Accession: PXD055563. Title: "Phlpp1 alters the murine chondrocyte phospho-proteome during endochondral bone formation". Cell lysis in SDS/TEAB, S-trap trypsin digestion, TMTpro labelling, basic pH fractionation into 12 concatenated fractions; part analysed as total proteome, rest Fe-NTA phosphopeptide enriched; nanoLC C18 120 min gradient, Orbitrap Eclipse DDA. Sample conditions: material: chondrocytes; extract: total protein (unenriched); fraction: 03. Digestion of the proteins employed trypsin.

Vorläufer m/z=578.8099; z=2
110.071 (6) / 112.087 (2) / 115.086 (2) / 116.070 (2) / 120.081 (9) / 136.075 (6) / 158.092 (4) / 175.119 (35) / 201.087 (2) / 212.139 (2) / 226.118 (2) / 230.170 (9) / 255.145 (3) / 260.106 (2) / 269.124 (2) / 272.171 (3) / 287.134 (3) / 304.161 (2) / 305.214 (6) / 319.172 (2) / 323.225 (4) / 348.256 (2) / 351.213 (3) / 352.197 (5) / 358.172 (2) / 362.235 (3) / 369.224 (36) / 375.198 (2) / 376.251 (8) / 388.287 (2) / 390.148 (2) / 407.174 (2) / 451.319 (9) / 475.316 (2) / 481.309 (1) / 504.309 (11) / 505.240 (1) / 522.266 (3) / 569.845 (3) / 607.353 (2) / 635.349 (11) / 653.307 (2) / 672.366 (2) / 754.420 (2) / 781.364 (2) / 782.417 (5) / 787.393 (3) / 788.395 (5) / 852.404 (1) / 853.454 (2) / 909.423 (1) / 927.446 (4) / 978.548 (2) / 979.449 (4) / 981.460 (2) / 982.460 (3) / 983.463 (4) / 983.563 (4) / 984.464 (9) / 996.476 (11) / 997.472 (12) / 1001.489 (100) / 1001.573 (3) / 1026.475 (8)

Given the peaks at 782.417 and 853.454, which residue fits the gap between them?
The residue matching the gap of 71.037 is alanine (A), residue mass 71.037.

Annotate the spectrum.
immonium R-NH3: 112.087
immonium F: 120.081
y1-NH3: 158.092
y1: 175.119
y2-NH3: 287.134
y2: 304.161
intact tag: 305.214
a1: 348.256
y3-NH3: 358.172
y3: 375.198
b1: 376.251
internal QMF: 407.174
b2: 504.309
y4-NH3: 505.240
y4: 522.266
a3: 607.353
b3: 635.349
y5: 653.307
a4: 754.420
y6: 781.364
b4: 782.417
b5: 853.454

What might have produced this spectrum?
(tmtpro)-AQMFAER
Certainty: very strong
Alternatives: none

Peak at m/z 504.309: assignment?
m/z 504.309 is b2: the first 2 residues (AQ), charge 1+.

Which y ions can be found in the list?
y1, y2, y3, y4, y5 and y6.

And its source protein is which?
Probable ATP-dependent RNA helicase DDX27 (Ddx27, Q921N6), residues 673 to 679.

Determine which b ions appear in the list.
b1, b2, b3, b4 and b5.